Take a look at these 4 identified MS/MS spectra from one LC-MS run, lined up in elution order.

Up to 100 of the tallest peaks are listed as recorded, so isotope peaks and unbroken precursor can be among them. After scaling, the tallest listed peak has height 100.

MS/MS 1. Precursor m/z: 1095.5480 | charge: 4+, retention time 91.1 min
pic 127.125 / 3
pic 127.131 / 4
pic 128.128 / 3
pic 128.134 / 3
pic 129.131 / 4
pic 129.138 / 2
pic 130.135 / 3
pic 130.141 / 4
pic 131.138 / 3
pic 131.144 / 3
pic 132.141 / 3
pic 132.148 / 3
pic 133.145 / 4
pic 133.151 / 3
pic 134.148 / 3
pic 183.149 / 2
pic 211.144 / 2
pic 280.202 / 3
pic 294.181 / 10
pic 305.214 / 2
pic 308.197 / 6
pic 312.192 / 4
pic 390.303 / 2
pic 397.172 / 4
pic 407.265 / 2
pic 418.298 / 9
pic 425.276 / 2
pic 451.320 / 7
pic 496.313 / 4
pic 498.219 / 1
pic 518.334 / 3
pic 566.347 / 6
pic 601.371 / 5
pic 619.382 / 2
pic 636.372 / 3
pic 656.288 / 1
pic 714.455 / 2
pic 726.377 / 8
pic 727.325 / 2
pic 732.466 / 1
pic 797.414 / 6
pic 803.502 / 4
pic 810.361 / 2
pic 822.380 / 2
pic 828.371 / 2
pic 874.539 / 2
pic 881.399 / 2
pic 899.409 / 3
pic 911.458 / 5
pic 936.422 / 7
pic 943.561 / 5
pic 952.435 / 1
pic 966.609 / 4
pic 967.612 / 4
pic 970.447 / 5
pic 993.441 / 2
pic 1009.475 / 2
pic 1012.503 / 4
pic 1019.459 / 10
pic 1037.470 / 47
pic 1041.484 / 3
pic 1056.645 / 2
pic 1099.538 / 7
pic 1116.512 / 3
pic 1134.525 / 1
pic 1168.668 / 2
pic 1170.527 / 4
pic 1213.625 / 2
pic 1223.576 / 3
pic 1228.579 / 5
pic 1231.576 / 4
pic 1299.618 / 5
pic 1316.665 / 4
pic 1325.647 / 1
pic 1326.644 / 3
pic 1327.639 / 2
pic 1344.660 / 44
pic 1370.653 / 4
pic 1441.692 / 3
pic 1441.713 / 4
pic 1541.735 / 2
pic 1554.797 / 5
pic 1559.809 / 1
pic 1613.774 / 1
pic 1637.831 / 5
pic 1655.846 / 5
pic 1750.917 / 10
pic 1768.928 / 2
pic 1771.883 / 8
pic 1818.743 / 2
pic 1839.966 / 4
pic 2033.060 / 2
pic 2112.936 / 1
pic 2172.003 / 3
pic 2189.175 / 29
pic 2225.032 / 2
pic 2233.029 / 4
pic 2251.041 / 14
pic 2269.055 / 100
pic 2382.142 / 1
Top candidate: (tmtpro)-DGESENTPPLPLTLAASIPPSDTGTATAAAESTNAC(cam)DK(tmtpro) - high
Modifications: a TMTpro tag on the N-terminus, carbamidomethylation on C36 and a TMTpro tag on K38
Molecular formula: C172[13C]14H302N44[15N]4O70S
Theoretical neutral mass: 4378.1619 Da
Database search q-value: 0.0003
Source protein: MAP7 domain-containing protein 2 (Map7d2, D4A4L4)
Protein's organism: Rattus norvegicus
Measured neutral mass: 4378.163 Da
Order not fixed by the main ion series: D1-E5, A16-S17, P20-T25, A26-T27
Annotation: 127.125 -> reporter | 127.131 -> reporter | 128.128 -> reporter | 128.134 -> reporter | 129.131 -> reporter | 129.138 -> reporter | 130.135 -> reporter | 130.141 -> reporter | 131.138 -> reporter | 131.144 -> reporter | 132.141 -> reporter | 132.148 -> reporter | 133.145 -> reporter | 133.151 -> reporter | 134.148 -> reporter | 183.149 -> internal PL-CO | 211.144 -> internal PL | 294.181 -> internal PLT-H2O | 305.214 -> tag ion | 308.197 -> internal PPL | 312.192 -> internal PLT | 397.172 -> internal PPSD | 425.276 -> internal LPLT | 451.320 -> y1 | 496.313 -> internal PLTLA | 498.219 -> internal PPSDT | 518.334 -> internal PPLPL | 566.347 -> y2 | 619.382 -> internal PPLPLT | 726.377 -> y3 | 797.414 -> y4 | 822.380 -> b5 | 911.458 -> y5 | 936.422 -> b6 | 1009.475 -> a7 | 1012.503 -> y6 | 1019.459 -> b7-H2O | 1037.470 -> b7 | 1099.538 -> y7 | 1116.512 -> b8-H2O | 1134.525 -> b8 | 1228.579 -> y8 | 1231.576 -> b9 | 1299.618 -> y9 | 1316.665 -> a10 | 1326.644 -> b10-H2O | 1327.639 -> b10-H2O M+1 | 1344.660 -> b10 | 1370.653 -> y10 | 1441.692 -> y11 | 1441.713 -> b11 | 1554.797 -> b12 | 1613.774 -> y13 | 1637.831 -> b13-H2O | 1655.846 -> b13 | 1750.917 -> b14-H2O | 1768.928 -> b14 | 1839.966 -> b15 | 2172.003 -> y19 | 2251.041 -> y20-H2O | 2269.055 -> y20 | 2382.142 -> y21

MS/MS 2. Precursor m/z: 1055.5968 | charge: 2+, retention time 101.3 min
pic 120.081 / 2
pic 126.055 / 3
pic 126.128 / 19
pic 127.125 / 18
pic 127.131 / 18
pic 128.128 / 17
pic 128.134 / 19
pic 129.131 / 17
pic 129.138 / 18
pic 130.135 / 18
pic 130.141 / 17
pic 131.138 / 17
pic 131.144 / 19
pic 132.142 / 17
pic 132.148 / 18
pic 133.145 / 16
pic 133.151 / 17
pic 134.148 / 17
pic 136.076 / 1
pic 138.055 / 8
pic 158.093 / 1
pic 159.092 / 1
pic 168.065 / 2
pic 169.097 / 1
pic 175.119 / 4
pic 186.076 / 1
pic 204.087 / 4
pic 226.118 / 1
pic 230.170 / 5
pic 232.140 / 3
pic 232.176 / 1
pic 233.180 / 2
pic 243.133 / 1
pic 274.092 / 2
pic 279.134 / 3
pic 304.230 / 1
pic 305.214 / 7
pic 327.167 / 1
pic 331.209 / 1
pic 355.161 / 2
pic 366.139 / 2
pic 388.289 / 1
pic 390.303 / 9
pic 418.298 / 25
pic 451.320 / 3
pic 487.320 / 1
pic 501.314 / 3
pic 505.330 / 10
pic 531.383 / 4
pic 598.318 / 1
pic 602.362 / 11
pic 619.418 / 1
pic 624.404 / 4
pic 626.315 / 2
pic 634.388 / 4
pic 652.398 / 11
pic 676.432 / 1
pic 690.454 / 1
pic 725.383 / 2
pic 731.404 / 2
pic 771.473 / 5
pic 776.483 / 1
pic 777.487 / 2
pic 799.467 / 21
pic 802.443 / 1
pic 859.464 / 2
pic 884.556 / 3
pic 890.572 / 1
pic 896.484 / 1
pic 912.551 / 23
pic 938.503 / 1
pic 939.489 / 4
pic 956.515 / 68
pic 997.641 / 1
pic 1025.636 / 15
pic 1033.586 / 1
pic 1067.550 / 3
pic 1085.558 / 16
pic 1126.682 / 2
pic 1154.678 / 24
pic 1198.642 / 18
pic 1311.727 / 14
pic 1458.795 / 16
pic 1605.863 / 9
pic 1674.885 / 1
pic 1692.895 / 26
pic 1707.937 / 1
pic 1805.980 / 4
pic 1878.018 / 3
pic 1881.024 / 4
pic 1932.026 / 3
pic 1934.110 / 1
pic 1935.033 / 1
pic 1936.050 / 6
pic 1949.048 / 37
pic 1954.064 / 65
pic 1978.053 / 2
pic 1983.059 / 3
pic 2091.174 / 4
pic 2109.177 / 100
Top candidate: (tmtpro)-LSFFLLEPGAETGLVGR - high
Modifications: a TMTpro tag on the N-terminus
Molecular formula: C92[13C]7H157N21[15N]2O27
Theoretical neutral mass: 2109.1795 Da
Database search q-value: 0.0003
Source protein: Protocadherin gamma-C3 (Pcdhgc3, I6LBX8)
Protein's organism: Rattus norvegicus
Measured neutral mass: 2109.179 Da
Order not fixed by the main ion series: G13-L14
Annotation: 120.081 -> immonium F | 126.128 -> reporter | 127.125 -> reporter | 127.131 -> reporter | 128.128 -> reporter | 128.134 -> reporter | 129.131 -> reporter | 129.138 -> reporter | 130.135 -> reporter | 130.141 -> reporter | 131.138 -> reporter | 131.144 -> reporter | 132.142 -> reporter | 132.148 -> reporter | 133.145 -> reporter | 133.151 -> reporter | 134.148 -> reporter | 158.093 -> y1-NH3 | 175.119 -> y1 | 226.118 -> internal PGA | 232.140 -> y2 | 243.133 -> internal LE | 305.214 -> tag ion | 331.209 -> y3 | 355.161 -> internal EPGA | 390.303 -> a1 | 418.298 -> b1 | 487.320 -> b2-H2O | 501.314 -> y5 | 505.330 -> b2 | 602.362 -> y6 | 624.404 -> a3 | 634.388 -> b3-H2O | 652.398 -> b3 | 731.404 -> y7 | 771.473 -> a4 | 799.467 -> b4 | 802.443 -> y8 | 859.464 -> y9 | 884.556 -> a5 | 912.551 -> b5 | 938.503 -> y10-H2O | 939.489 -> y10-NH3 | 956.515 -> y10 | 997.641 -> a6 | 1025.636 -> b6 | 1067.550 -> y11-H2O | 1085.558 -> y11 | 1126.682 -> a7 | 1154.678 -> b7 | 1198.642 -> y12 | 1311.727 -> y13 | 1458.795 -> y14 | 1605.863 -> y15 | 1674.885 -> y16-H2O | 1692.895 -> y16

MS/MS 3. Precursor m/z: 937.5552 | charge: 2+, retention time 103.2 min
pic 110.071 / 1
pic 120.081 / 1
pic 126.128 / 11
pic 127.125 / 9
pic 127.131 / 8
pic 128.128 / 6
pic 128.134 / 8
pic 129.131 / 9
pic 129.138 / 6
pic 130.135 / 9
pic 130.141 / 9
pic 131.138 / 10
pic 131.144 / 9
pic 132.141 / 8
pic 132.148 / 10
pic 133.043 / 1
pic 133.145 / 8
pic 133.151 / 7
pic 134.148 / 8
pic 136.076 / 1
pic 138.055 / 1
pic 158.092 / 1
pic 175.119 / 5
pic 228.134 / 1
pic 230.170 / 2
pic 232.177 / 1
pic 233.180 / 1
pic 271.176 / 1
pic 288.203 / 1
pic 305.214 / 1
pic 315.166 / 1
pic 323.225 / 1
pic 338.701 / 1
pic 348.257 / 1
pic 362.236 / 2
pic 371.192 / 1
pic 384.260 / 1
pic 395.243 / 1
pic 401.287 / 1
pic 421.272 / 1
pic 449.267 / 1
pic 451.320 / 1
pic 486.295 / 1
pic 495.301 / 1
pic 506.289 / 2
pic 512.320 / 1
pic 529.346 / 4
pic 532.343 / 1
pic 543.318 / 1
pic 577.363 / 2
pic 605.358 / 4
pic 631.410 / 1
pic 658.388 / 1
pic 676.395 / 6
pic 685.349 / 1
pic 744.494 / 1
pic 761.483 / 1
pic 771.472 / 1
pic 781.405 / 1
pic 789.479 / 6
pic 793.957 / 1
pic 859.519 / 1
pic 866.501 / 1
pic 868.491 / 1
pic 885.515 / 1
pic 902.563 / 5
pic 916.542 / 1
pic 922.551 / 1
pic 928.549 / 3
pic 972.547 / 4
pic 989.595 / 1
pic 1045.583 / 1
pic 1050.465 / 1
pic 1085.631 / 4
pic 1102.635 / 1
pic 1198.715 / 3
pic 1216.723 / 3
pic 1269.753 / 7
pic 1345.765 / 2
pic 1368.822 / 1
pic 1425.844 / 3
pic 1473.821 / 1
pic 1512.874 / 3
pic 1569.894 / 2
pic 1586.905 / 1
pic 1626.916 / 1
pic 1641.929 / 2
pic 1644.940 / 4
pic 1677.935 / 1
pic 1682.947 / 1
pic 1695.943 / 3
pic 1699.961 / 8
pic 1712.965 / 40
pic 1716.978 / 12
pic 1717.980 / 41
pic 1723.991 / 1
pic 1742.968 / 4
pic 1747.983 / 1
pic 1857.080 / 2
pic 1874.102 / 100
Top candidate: (tmtpro)-GSGVALLSNLEQLLR - high
Modifications: a TMTpro tag on the N-terminus
Molecular formula: C76[13C]7H145N21[15N]2O25
Theoretical neutral mass: 1873.0958 Da
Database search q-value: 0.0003
Source protein: Trimeric intracellular cation channel type A (Tmem38a, A6ZIQ8)
Protein's organism: Rattus norvegicus
Measured neutral mass: 1873.096 Da
Order not fixed by the main ion series: none
Annotation: 126.128 -> reporter | 127.125 -> reporter | 127.131 -> reporter | 128.128 -> reporter | 128.134 -> reporter | 129.131 -> reporter | 129.138 -> reporter | 130.135 -> reporter | 130.141 -> reporter | 131.138 -> reporter | 131.144 -> reporter | 132.141 -> reporter | 132.148 -> reporter | 133.145 -> reporter | 133.151 -> reporter | 134.148 -> reporter | 158.092 -> y1-NH3 | 175.119 -> y1 | 228.134 -> internal GVA | 271.176 -> y2-NH3 | 288.203 -> y2 | 305.214 -> tag ion | 315.166 -> internal LSN | 362.236 -> b1 | 371.192 -> internal LEQ | 384.260 -> y3-NH3 | 401.287 -> y3 | 421.272 -> a2 | 449.267 -> b2 | 506.289 -> b3 | 512.320 -> y4-NH3 | 529.346 -> y4 | 543.318 -> y9++ | 577.363 -> a4 | 605.358 -> b4 | 658.388 -> y5 | 676.395 -> b5 | 761.483 -> a6 | 771.472 -> y6 | 789.479 -> b6 | 868.491 -> y7-NH3 | 885.515 -> y7 | 902.563 -> b7 | 928.549 -> prec-H2O++ | 972.547 -> y8 | 989.595 -> b8 | 1085.631 -> y9 | 1198.715 -> y10 | 1216.723 -> b10 | 1269.753 -> y11 | 1345.765 -> b11 | 1368.822 -> y12 | 1425.844 -> y13 | 1473.821 -> b12 | 1512.874 -> y14 | 1569.894 -> b13-NH3 | 1586.905 -> b13 | 1874.102 -> prec

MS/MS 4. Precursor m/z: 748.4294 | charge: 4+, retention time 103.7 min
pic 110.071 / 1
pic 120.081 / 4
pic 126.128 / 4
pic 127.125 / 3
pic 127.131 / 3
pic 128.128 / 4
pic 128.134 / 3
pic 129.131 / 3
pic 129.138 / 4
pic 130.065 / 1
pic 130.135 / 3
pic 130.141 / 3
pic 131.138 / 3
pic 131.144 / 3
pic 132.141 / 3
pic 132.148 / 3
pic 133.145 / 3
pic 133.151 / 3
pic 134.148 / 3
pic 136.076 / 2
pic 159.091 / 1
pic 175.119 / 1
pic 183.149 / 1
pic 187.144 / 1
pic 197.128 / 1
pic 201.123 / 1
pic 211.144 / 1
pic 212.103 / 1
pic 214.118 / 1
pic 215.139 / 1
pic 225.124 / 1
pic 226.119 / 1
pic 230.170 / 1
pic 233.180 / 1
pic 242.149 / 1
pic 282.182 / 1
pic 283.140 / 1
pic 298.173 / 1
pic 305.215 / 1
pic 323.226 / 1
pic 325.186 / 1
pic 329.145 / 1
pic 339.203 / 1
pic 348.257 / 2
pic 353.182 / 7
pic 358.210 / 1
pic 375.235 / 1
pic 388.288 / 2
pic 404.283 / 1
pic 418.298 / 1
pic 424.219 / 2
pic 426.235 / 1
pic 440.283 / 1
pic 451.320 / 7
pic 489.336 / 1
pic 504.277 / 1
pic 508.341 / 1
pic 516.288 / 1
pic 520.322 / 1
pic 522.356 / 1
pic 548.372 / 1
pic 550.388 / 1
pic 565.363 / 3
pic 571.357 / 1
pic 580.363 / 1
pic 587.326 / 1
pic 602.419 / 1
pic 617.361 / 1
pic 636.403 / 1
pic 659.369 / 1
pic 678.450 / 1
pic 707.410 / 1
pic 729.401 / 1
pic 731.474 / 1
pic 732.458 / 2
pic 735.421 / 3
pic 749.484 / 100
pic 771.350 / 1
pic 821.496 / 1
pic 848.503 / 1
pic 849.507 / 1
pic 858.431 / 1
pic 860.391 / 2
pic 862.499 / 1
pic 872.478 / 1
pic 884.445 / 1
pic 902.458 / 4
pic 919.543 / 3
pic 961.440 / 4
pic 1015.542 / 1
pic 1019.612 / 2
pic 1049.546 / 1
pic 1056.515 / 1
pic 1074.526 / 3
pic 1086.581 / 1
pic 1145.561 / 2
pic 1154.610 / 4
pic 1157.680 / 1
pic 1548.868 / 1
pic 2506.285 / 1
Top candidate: (tmtpro)-ETSLLAVPGALSPLAIPNAAAAAAAAAAGR - fairly high
Modifications: a TMTpro tag on the N-terminus
Molecular formula: C126[13C]7H225N35[15N]2O40
Theoretical neutral mass: 2989.6885 Da
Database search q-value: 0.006
Source protein: Polypyrimidine tract-binding protein 2 (Ptbp2, Q66H20)
Protein's organism: Rattus norvegicus
Measured neutral mass: 2989.688 Da
Order not fixed by the main ion series: E1-L4, V7-A21, A25-G29
Annotation: 126.128 -> reporter | 127.125 -> reporter | 127.131 -> reporter | 128.128 -> reporter | 128.134 -> reporter | 129.131 -> reporter | 129.138 -> reporter | 130.135 -> reporter | 130.141 -> reporter | 131.138 -> reporter | 131.144 -> reporter | 132.141 -> reporter | 132.148 -> reporter | 133.145 -> reporter | 133.151 -> reporter | 134.148 -> reporter | 175.119 -> y1 | 305.215 -> tag ion | 516.288 -> y6 | 587.326 -> y7 | 729.401 -> y9 | 735.421 -> b4 | 848.503 -> b5 | 919.543 -> b6

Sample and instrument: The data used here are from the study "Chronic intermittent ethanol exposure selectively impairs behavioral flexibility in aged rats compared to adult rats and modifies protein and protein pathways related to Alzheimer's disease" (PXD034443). Derived from Rattus norvegicus. Young adult (8 weeks) and aged (70 weeks) rats received ethanol or water by gavage every other day ten times, then were tested for spatial memory and behavioral flexibility. Hippocampal proteomes and phosphoproteomes were compared between ethanol- and water-treated rats within each age group using TMTpro multiplexing, with one plex per age group fractionated into many runs. Recorded for this sample: material: hippocampus; time: young adult (8 weeks old at start); tmt mix: ethanol gavage and water gavage rats; fraction: 18. Peptides were generated by digestion with trypsin. The instrument was Q Exactive HF.